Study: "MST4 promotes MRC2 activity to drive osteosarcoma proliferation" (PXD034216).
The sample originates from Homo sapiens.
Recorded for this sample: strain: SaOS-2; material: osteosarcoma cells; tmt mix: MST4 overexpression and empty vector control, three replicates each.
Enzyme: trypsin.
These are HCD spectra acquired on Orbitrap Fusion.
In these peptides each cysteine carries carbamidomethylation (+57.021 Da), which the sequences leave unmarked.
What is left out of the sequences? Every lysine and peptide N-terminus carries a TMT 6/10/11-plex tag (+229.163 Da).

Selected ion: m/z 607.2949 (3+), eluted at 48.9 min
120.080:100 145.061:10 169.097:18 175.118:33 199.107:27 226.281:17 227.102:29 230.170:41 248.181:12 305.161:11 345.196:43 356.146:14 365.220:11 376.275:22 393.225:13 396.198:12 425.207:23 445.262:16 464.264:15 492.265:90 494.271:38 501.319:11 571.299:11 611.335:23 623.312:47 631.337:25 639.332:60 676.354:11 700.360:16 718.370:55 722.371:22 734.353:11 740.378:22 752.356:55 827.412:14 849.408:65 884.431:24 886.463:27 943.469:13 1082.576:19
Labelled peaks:
  120.080 imm F
  145.061 int. SG
  175.118 y1
  199.107 int. PE-CO
  227.102 int. PE
  230.170 intact tag
  305.161 y2-NH3
  345.196 b1
  356.146 int. PEE
  393.225 y3
  425.207 y7++
  492.265 b2
  494.271 y4
  611.335 a3
  623.312 y5
  639.332 b3
  722.371 b4-H2O
  740.378 b4
  752.356 y6
  827.412 b5
  849.408 y7
  884.431 b6
Plausible peptides:
  DFFTSGSPEETAFR | 99%
Modified residues: only the fixed ones; Elemental formula: C79[13C]4H119N18[15N]O27; Mass error: +0.1 ppm; Backbone bonds with an ion: 12 of 13; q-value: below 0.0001; Measured neutral mass: 1818.863 Da; Stretches of unproven order: A12-F13